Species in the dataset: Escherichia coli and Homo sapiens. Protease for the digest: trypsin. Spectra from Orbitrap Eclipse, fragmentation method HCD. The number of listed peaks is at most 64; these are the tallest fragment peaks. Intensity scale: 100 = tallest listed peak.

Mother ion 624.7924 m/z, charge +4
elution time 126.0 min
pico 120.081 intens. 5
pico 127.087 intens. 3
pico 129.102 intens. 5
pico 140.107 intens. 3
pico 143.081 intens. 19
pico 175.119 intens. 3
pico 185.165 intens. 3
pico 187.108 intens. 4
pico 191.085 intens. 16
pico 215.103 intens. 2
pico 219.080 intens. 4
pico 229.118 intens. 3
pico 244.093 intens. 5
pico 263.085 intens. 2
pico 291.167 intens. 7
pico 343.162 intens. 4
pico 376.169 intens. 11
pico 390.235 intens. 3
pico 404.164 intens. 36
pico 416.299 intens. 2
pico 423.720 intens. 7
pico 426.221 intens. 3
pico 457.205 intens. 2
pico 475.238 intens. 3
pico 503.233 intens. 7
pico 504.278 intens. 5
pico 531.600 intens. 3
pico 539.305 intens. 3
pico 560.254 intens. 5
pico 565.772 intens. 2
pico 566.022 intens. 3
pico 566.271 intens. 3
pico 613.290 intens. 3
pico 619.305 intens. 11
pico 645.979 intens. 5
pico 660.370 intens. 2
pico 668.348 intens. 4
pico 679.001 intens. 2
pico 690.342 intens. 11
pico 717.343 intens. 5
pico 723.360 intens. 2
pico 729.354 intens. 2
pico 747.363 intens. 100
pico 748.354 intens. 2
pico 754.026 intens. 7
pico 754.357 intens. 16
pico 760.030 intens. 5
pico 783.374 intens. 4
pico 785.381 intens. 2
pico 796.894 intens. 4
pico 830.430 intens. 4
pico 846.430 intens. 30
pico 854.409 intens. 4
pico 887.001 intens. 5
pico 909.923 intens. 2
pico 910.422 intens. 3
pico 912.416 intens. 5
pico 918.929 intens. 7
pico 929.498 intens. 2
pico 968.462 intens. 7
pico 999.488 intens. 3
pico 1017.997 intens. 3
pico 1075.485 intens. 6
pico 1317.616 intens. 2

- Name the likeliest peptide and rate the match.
  SMQDVVEDFKNKYEDEINHR
P(correct): 99%

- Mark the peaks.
  120.081,immonium F
175.119,y1
191.085,a2
219.080,b2
343.162,int. QDV
426.221,y3
531.600,y12+++
539.305,y4
645.979,y15+++
668.348,y5
679.001,y16+++
717.343,y17+++
723.360,y11++
760.030,y18+++
783.374,y6
796.894,y12++
854.409,y13++
909.923,y14-H2O++
910.422,y14-NH3++
912.416,y7
918.929,y14++
968.462,y15++
1017.997,y16++
1075.485,y8
1317.616,y10

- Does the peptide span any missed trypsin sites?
  2, after K10 and K12.

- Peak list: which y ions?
  y1, y3, y4, y5, y6, y7, y8, y10, y11, y12, y13, y14, y15, y16, y17 and y18.